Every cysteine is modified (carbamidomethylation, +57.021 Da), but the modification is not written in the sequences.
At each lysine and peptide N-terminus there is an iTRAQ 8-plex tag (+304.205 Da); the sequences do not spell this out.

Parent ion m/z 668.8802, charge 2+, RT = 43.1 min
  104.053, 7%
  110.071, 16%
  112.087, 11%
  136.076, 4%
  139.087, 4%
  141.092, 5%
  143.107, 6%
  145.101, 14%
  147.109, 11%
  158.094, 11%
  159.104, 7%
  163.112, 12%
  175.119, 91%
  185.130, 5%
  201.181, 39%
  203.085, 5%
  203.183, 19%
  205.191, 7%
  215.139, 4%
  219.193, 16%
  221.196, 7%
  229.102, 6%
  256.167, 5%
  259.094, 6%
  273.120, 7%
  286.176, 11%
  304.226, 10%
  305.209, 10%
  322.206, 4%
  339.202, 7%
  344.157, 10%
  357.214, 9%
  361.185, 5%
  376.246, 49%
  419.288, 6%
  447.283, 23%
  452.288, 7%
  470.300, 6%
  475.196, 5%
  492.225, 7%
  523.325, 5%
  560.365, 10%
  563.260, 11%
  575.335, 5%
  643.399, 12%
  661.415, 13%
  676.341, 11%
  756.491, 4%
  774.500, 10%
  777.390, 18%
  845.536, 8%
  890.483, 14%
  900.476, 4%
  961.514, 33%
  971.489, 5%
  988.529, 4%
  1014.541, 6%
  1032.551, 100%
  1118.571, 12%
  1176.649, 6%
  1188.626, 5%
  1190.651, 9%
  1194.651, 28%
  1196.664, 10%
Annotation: 175.119 -> y1 | 361.185 -> y3 | 492.225 -> y4 | 563.260 -> y5 | 676.341 -> y6 | 777.390 -> y7 | 890.483 -> y8 | 961.514 -> y9 | 376.246 -> b1 | 447.283 -> b2 | 560.365 -> b3 | 661.415 -> b4 | 774.500 -> b5 | 845.536 -> b6 | 158.094 -> y1-NH3 | 273.120 -> y2-NH3 | 344.157 -> y3-NH3 | 475.196 -> y4-NH3 | 643.399 -> b4-H2O | 756.491 -> b5-H2O | 419.288 -> a2 | 185.130 -> int AL | 203.085 -> int AM | 215.139 -> int LT | 286.176 -> int ALT | 104.053 -> immonium M | 112.087 -> immonium R-NH3 | 305.209 -> intact tag
Leading candidate: AALTLAMADR
Certainty: 99%
Modified residues: only the fixed ones
Molecular formula: C50[13C]7H101N16[15N]O17S
Calculated mass: 1335.7487 Da
Precursor mass error: -2.2 ppm
Precursor neutral mass: 1335.746 Da
Stretches of unproven order: A8-D9

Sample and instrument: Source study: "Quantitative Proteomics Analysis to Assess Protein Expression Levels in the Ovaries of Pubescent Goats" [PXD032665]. Organism: Capra hircus. Enzymatic digestion was performed using trypsin. The experiment used Q Exactive HF as its mass spectrometer.